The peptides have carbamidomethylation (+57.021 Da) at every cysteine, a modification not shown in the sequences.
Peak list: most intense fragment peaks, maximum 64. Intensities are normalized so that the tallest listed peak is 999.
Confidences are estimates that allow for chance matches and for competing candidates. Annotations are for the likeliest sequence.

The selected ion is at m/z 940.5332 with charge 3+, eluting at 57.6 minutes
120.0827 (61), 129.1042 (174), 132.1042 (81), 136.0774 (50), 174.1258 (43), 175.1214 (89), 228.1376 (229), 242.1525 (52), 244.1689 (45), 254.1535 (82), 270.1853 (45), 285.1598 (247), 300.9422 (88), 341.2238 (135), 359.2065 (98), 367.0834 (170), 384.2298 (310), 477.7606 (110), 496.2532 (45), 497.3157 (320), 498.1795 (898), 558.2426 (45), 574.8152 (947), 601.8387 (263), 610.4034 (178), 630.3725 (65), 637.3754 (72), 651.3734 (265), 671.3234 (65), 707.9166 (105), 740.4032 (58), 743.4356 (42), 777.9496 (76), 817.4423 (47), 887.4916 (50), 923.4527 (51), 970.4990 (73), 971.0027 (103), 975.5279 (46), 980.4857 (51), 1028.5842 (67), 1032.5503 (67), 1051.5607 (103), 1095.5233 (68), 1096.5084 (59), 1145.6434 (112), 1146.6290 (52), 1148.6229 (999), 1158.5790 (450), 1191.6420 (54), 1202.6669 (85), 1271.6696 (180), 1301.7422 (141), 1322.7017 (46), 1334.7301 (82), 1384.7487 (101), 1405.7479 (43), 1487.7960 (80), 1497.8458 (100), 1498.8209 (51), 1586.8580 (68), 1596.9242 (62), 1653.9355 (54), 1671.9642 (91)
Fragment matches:
175.1214 → y1
228.1376 → b2
242.1525 → int. QI
254.1535 → int. GPV
270.1853 → int. VIG
341.2238 → b3
477.7606 → y8 2+
574.8152 → y10 2+
601.8387 → b12 2+
651.3734 → b13 2+
707.9166 → b14 2+
743.4356 → b15 2+
777.9496 → b16-H2O 2+
1051.5607 → y9
1145.6434 → b11
1148.6229 → y10
1202.6669 → b12
1301.7422 → b13
1334.7301 → y12
1671.9642 → b17
Peptide: VQIVSDHGPVIGVIASVPPHLLSEAER
Assignment confidence: 99%
PTMs: none
Calculated monoisotopic mass: 2818.5341 Da
Error: +15.5 ppm
Intensity explained: 44%
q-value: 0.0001
Residues whose order the peaks leave open: V1-Q2, V4-I11, S16-V17, H20-E26

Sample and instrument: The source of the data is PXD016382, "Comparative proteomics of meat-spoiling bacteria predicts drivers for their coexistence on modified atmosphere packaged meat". Recorded for this sample: material: bacterial cells; medium: meat simulation medium; time: exponential growth phase. Peptides were generated by digestion with trypsin. Fragmentation was carried out by HCD, with Q Exactive HF-X as the instrument.